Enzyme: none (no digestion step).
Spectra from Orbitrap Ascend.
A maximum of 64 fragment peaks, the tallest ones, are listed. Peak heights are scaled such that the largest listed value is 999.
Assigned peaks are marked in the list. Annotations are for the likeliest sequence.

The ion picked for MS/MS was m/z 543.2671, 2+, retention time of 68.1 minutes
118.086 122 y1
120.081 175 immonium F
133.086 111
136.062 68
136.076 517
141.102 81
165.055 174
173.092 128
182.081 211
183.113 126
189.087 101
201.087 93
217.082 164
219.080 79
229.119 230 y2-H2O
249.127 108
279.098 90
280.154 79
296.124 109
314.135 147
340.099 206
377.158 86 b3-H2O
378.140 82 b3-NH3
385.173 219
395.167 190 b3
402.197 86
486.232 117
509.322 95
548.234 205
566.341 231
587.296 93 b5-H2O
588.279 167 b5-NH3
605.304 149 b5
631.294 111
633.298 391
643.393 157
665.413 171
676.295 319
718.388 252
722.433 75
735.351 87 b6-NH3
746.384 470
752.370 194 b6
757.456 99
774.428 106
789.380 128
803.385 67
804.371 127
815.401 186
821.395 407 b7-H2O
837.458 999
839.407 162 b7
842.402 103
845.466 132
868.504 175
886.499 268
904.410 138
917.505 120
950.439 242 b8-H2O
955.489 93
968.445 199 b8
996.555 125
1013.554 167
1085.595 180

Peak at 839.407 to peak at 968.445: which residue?
Spacing 129.038 -> glutamate (E), residue mass 129.043.

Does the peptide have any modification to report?
None.

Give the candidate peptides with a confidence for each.
QEHPIFSEV, 99%
Likely interfering peptide: PTDAYQLNY/2 at m/z 542.75, with 182.081 is y1, 296.124 is y2, 314.135 is b3, 385.173 is b4, 548.234 is b5, 676.295 is b6, 789.380 is b7